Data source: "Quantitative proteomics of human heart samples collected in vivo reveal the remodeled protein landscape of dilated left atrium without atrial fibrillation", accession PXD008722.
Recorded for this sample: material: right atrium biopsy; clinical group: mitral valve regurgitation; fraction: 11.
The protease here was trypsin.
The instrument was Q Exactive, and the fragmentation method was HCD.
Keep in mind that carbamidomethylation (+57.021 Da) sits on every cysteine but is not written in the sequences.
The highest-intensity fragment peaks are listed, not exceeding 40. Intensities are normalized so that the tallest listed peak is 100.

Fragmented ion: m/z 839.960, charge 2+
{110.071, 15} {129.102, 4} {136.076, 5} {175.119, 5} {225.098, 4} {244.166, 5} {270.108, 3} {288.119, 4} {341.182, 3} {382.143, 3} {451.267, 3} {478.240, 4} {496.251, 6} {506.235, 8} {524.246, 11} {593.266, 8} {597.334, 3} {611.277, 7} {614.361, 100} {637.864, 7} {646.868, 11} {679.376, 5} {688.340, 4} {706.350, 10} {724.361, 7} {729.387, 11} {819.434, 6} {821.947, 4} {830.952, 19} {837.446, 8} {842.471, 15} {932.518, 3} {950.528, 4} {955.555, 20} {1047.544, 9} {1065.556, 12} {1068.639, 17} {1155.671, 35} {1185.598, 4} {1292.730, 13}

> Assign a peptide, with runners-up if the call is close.
ETGVHSLLIDPLTQR, high, 99%

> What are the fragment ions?
175.119 [y1] | 614.361 [y5] | 729.387 [y6] | 842.471 [y7] | 955.555 [y8] | 1068.639 [y9] | 1155.671 [y10] | 1292.730 [y11] | 646.868 [y11^2] | 288.119 [b3] | 524.246 [b5] | 611.277 [b6] | 724.361 [b7] | 837.446 [b8] | 950.528 [b9] | 1065.556 [b10] | 597.334 [y5-17] | 637.864 [y11-18^2] | 270.108 [b3-18] | 506.235 [b5-18] | 593.266 [b6-18] | 706.350 [b7-18] | 819.434 [b8-18] | 932.518 [b9-18] | 1047.544 [b10-18] | 496.251 [a5] | 830.952 [precursor-18^2] | 225.098 [int HS] | 451.267 [int HSLL] | 110.071 [imm(H)]